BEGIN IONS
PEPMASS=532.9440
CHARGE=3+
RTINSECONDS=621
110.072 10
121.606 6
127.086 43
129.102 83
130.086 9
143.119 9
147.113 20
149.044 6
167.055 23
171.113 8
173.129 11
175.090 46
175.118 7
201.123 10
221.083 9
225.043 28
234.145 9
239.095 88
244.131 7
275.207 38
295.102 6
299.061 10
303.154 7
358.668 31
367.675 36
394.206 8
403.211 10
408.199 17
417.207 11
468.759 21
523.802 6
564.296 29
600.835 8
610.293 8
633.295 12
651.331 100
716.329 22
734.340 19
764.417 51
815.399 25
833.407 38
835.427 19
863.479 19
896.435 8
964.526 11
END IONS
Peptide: AMGHHVTVISSSDKK [firm, 99%]
Modified residues: none; Molecular formula: C67H113N21O22S; Calculated monoisotopic mass: 1595.8090 Da; Matched intensity: 66%; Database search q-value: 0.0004; Observed mass: 1595.810 Da; Order not fixed by the main ion series: A1-H4, H5-V6, S11-D13
Interpreted peaks: [(147.113, "y1"), (275.207, "y2"), (564.296, "y5"), (651.331, "y6"), (764.417, "y7"), (863.479, "y8"), (964.526, "y9"), (600.835, "y11²⁺"), (633.295, "b6"), (734.340, "b7"), (367.675, "b7²⁺"), (833.407, "b8"), (417.207, "b8²⁺"), (129.102, "y1-H2O"), (130.086, "y1-NH3"), (716.329, "b7-H2O"), (358.668, "b7-H2O²⁺"), (815.399, "b8-H2O"), (408.199, "b8-H2O²⁺"), (175.090, "a2"), (173.129, "int(VT-CO)"), (201.123, "int(VT)"), (244.131, "int(DK)"), (110.072, "immonium H")]

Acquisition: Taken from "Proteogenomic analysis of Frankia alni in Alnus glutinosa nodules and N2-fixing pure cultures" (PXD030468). Recorded for this sample: organism: Frankia alni; strain: ACN14a. Cleavage enzyme: trypsin. The data come from Q Exactive HF.